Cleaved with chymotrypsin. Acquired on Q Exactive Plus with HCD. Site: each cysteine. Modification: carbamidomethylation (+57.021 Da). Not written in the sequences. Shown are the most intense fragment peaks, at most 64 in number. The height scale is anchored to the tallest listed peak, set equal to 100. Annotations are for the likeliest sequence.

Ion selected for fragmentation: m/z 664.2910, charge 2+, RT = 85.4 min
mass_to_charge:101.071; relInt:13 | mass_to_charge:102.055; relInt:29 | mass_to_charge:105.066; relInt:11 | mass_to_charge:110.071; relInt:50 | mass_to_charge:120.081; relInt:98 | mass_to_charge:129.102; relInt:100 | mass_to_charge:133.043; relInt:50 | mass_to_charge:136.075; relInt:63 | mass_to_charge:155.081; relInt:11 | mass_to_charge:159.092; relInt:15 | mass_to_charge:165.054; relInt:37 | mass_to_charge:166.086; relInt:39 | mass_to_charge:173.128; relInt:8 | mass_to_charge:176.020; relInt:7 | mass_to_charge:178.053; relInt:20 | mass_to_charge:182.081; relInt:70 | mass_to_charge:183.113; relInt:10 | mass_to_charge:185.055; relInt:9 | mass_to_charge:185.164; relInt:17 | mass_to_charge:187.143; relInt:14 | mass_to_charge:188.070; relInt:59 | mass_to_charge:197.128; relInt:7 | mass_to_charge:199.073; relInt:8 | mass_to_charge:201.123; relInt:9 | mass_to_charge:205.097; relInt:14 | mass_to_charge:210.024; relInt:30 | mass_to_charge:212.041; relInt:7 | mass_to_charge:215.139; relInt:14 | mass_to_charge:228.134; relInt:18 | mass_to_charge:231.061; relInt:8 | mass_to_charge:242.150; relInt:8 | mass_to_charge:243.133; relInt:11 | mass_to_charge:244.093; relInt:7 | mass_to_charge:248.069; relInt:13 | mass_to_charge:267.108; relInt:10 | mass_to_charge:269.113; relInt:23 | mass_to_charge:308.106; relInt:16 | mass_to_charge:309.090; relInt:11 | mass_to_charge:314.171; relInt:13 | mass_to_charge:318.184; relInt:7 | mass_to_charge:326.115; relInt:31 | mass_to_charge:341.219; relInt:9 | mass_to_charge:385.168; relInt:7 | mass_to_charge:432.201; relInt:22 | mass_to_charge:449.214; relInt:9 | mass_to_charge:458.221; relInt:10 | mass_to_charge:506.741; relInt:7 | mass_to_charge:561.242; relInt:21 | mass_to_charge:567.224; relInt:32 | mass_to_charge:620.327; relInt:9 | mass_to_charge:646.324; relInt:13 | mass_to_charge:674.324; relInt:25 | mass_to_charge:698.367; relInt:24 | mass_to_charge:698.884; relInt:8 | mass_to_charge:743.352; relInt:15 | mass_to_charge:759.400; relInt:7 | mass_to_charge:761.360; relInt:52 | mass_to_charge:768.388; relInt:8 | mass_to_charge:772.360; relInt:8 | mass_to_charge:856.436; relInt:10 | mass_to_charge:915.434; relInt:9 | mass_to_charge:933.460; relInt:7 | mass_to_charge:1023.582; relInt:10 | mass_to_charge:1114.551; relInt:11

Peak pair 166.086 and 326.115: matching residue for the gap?
That is a gap of 160.029, so it matches cysteine (C) with carbamidomethylation (residue mass 160.031).

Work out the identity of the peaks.
ion	m/z
imm. E	102.055
imm. H	110.071
imm. F	120.081
imm. C(cam)	133.043
y1	166.086
y2-H2O	308.106
y2	326.115
b3	432.201
b8-H2O 2+	449.214
b8 2+	458.221
b4	561.242
y5	567.224
b5	674.324
b6-H2O	743.352
b6	761.360
b8	915.434

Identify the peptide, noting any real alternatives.
FFHELSPGSCF
Conf.: near certain